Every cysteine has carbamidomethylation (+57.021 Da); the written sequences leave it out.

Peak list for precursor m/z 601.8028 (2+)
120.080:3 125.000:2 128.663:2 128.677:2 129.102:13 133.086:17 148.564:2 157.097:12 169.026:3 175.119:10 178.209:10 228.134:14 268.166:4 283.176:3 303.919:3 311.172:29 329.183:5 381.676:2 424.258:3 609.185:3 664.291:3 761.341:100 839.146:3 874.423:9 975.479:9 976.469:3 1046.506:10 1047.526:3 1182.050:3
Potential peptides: {"(carb)-IATLPGMWDR": "very likely"}
Modifications: carbamylation on the N-terminus
Calculated mass: 1201.5914 Da
Mass error: -0.3 ppm
Matched intensity: 78%
Bonds covered: 6 of 9
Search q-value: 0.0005
From protein: Kynurenine--oxoglutarate transaminase 3 isoform X1 (LOC113494548, A0A7E5VKD2)
Position in protein: 271-280
Residues the ladder does not order: G6-D9
Peak labels: y1 175.119 | y5 664.291 | y6 761.341 | y7 874.423 | y8 975.479 | y9 1046.506 | b1 157.097 | b2 228.134 | b3 329.183 | b3-H2O 311.172 | b4-H2O 424.258 | a1 129.102 | internal LPG 268.166

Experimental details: Organisms in this study: Spodoptera frugiperda and Trichoplusia ni. Sample conditions: strain: High Five; material: cells; extract: tryptic peptides, high pH reversed-phase prefractionated; method: MaxQuant Andromeda peak list, HCD FTMS. Protease for the digest: trypsin. Charge deconvolution was applied to those fragments whose charge was readable.